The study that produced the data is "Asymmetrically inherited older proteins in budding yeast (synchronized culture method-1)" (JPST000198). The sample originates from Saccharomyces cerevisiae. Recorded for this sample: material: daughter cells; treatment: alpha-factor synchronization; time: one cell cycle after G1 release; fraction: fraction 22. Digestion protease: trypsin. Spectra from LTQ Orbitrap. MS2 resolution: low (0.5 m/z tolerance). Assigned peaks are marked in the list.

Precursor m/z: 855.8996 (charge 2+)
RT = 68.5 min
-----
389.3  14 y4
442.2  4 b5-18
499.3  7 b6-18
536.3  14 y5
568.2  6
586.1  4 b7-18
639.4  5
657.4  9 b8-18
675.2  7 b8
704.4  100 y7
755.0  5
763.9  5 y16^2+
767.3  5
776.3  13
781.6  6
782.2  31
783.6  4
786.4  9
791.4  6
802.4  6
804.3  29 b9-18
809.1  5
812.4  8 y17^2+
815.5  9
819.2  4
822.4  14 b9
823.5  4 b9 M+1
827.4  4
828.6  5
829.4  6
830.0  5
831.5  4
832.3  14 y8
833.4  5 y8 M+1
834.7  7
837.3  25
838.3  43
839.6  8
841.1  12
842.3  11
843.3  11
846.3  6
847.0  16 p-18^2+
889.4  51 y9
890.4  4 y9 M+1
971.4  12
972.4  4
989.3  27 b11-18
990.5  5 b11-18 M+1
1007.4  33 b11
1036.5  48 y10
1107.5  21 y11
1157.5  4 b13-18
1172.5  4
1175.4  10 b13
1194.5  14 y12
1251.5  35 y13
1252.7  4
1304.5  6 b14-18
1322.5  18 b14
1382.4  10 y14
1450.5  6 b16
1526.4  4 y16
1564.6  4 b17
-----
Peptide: SPGSMGSAFGQPAFGANK
Confidence: almost certain
Other candidates: none
Modified residues: none; Monoisotopic mass: 1709.7832 Da; Explained intensity: 66%; Bond coverage: 14 of 17; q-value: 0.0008; From protein: Nucleoporin NUP42 (NUP42, P49686); Position in protein: 137-154; Species: Saccharomyces cerevisiae; Observed mass: 1709.785 Da; Order not fixed by the main ion series: G3-S4, P12-A13, G15-A16